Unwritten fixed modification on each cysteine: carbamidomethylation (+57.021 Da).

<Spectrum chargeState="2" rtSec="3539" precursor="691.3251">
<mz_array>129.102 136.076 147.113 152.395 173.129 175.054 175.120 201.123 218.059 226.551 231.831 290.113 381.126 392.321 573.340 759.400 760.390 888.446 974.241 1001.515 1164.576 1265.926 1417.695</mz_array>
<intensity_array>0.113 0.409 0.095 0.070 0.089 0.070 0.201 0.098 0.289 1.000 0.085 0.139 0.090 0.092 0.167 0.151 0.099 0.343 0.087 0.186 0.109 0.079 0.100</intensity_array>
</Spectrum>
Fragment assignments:
175.12 y1
573.34 y5
759.40 y7
888.45 y8
1001.52 y9
1164.58 y10
218.06 b2
381.13 b3
136.08 immonium Y
Candidate: GCYLEADAVLDR, confident
PTMs: only the fixed ones
Elemental formula: C58H92N16O21S
Calculated mass: 1380.6344 Da
Matched intensity: 47%
Backbone bonds with an ion: 6 of 11
Residues the ladder does not order: G1-C2, A6-D7, A8-D11

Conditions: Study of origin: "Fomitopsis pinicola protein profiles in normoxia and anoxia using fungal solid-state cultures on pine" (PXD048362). Organism of origin: Fomitopsis pinicola. Proteins were proteolysed with trypsin. Run on Orbitrap Exploris 480.